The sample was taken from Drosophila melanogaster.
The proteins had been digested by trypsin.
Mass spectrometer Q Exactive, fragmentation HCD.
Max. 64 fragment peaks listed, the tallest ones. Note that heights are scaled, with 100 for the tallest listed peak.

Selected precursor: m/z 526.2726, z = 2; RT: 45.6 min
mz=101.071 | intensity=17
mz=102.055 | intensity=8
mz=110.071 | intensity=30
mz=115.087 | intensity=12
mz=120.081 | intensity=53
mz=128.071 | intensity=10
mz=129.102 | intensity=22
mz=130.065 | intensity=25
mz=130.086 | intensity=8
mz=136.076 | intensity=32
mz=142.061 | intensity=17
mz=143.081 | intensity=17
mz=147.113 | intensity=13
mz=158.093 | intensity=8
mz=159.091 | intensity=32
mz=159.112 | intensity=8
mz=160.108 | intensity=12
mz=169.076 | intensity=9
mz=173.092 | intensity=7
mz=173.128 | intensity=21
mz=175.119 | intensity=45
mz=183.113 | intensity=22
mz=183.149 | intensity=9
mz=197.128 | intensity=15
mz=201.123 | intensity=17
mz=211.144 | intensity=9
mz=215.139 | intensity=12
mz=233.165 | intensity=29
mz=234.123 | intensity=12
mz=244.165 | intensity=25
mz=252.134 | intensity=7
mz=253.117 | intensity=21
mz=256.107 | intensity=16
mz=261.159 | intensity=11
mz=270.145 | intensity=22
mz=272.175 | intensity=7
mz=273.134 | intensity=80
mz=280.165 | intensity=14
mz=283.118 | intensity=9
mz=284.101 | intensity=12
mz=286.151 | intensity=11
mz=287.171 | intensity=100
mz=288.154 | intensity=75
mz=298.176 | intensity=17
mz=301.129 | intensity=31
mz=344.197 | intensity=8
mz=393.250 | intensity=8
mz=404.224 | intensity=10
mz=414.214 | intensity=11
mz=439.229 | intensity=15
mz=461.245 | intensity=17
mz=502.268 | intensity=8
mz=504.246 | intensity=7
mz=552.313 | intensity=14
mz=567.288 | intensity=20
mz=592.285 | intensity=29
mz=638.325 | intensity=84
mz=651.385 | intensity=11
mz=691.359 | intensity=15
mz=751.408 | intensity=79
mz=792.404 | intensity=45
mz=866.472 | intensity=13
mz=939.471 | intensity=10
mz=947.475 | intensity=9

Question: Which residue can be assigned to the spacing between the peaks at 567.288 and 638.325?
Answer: Subtraction gives 71.037, which matches the residue mass of alanine (A) (71.037).

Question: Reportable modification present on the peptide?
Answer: No modification to report.

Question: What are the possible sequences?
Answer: NWIAYTQR
Posterior probability: 90%

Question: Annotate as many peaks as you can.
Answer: {"101.07": "imm. Q", "136.08": "imm. Y", "158.09": "y1-NH3", "159.09": "imm. W", "175.12": "y1", "273.13": "a2", "283.12": "b2-H2O", "284.10": "b2-NH3", "286.15": "y2-NH3", "301.13": "b2", "404.22": "y3", "414.21": "b3", "567.29": "y4", "638.33": "y5", "751.41": "y6"}

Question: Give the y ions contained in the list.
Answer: y1, y3, y4, y5 and y6.

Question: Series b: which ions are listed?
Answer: b2 and b3.

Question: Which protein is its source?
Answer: Reticulocalbin-3 (scf, Q9W0H8), residues 103 to 110.

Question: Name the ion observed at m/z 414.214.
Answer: m/z 414.214: b3, the first 3 residues (NWI), charge 1+.